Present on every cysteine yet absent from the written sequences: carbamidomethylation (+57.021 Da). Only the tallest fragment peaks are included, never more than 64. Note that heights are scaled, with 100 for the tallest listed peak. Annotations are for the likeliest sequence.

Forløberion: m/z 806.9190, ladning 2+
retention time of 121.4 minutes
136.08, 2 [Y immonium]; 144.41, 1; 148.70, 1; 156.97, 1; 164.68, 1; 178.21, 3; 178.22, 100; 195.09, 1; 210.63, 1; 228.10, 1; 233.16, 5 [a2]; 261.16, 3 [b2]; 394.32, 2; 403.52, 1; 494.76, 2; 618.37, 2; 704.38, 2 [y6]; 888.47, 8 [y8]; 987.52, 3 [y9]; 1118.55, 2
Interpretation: FLAYMVPSLDELSK (very likely, 90%)
Calculated monoisotopic mass: 1611.8218 Da | Error: +1.0 ppm | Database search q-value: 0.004 | Neutral mass: 1611.823 Da | Order not fixed by the main ion series: F1-L2, A3-M5, P7-S8, L9-K14

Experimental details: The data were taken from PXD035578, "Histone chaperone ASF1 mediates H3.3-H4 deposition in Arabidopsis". The sample was prepared from Arabidopsis thaliana. Conditions of this sample: strain: Col-0; method: IP-MS, 140 min gradient, Orbitrap. The digest was prepared with trypsin. For these spectra the fragmentation method was HCD.